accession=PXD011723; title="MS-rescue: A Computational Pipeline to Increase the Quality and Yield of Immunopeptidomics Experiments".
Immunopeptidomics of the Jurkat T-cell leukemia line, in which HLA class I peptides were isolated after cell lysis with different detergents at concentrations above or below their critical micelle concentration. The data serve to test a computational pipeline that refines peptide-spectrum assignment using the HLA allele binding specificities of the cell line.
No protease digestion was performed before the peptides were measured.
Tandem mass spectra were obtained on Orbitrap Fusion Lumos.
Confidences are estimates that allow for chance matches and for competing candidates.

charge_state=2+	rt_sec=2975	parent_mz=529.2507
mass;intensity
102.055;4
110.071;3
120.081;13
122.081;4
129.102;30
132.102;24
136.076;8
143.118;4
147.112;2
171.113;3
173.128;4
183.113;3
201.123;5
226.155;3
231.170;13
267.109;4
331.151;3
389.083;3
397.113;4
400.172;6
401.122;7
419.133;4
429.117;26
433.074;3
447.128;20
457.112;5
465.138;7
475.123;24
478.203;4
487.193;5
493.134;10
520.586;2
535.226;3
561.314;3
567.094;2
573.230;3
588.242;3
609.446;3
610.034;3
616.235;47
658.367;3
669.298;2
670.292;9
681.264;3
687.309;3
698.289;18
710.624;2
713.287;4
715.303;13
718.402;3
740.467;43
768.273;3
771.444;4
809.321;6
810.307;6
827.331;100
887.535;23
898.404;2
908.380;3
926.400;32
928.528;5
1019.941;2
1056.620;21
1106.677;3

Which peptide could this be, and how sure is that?
1. NPHEGYEVL (secure, 99%)

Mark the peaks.
102.06: E immonium, 110.07: H immonium, 132.10: y1, 136.08: Y immonium, 231.17: y2, 331.15: b3-18, 478.20: b4, 487.19: internal HEGY, 535.23: b5, 670.29: a6, 681.26: b6-17, 698.29: b6, 713.29: internal PHEGYE, 809.32: b7-18, 810.31: b7-17, 827.33: b7, 898.40: a8, 926.40: b8